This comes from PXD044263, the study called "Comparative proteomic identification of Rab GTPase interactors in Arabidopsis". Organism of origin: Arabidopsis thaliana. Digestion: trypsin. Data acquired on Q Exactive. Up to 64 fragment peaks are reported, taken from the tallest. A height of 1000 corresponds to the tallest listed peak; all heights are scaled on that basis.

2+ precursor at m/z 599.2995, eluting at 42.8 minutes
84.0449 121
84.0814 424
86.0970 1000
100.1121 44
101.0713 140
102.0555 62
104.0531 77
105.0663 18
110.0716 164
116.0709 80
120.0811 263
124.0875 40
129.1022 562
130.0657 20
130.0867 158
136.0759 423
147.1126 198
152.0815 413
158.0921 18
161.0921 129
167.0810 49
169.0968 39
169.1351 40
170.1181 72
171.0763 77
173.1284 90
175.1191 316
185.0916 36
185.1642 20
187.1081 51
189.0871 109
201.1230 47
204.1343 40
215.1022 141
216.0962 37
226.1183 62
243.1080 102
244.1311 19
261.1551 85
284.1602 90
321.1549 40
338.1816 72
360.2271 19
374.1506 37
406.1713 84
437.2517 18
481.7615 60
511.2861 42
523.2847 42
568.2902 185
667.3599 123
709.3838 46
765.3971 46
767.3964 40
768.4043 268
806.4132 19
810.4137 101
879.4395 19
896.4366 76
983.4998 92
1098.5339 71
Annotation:
- y1, 175.1191
- y2, 338.1816
- y3, 437.2517
- y4, 568.2902
- y5, 667.3599
- y6, 768.4043
- y8, 983.4998
- y9, 1098.5339
- b2, 215.1022
- y1-NH3, 158.0921
- y2-NH3, 321.1549
- y7-NH3, 879.4395
- a2, 187.1081
- imm. Q-NH3, 84.0449
- imm. Q, 101.0713
- imm. M, 104.0531
- imm. Y, 136.0759
Call: VDSQTVMVYR
Match confidence: confident
Molecular formula: C51H84N14O17S
Theoretical neutral mass: 1196.5860 Da
Precursor mass error: -1.3 ppm
Explained intensity: 30%
Backbone bonds with an ion: 8 of 9
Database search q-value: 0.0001